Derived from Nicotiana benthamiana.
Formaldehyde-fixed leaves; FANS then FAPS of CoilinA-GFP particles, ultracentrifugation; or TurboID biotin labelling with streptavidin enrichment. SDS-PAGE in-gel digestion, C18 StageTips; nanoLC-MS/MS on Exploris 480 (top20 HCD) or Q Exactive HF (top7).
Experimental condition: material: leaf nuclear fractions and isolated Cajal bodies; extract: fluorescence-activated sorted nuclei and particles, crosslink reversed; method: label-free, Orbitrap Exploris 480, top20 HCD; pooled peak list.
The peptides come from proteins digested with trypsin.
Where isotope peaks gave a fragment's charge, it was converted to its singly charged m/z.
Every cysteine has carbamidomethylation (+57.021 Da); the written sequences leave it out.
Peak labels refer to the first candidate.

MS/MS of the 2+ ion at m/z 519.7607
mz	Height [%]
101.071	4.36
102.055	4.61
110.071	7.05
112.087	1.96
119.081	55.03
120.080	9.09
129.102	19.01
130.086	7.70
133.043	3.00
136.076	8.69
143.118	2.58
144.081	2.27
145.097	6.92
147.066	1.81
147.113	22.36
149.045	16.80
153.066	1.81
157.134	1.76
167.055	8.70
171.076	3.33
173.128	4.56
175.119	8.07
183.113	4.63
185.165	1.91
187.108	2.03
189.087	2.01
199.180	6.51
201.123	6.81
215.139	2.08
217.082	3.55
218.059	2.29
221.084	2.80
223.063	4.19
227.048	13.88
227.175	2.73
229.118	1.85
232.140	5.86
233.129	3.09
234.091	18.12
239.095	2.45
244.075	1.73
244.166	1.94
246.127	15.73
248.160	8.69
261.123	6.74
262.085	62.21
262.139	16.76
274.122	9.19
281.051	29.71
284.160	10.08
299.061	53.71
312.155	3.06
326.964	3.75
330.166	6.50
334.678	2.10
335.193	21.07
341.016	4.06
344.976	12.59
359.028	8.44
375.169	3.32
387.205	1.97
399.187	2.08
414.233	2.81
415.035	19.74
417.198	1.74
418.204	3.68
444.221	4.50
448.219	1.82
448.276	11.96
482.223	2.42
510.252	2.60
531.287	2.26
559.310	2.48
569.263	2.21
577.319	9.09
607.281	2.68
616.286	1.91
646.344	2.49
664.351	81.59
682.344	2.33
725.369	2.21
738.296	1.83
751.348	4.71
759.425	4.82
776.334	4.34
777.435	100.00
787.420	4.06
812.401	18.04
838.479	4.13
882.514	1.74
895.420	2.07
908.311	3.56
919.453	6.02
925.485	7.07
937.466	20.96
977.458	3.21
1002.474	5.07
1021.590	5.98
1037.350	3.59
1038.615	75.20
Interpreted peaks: 147.113 y1; 248.160 y2; 335.193 y3; 448.276 y4; 577.319 y5; 664.351 y6; 777.435 y7; 937.466 y8; 262.085 b2; 375.169 b3; 129.102 y1-H2O; 130.086 y1-NH3; 559.310 y5-H2O; 646.344 y6-H2O; 759.425 y7-H2O; 919.453 y8-H2O; 244.075 b2-H2O; 234.091 a2; 312.155 internal ISE-H2O; 330.166 internal ISE; 417.198 internal SEIS; 102.055 Imm-E; 133.043 Imm-C(cam)
Rank 1: TCISEISTK
Est. probability: 99%
Chemical formula: C42H75N11O17S; Bonds covered: 8 of 8; Neutral mass: 1037.507 Da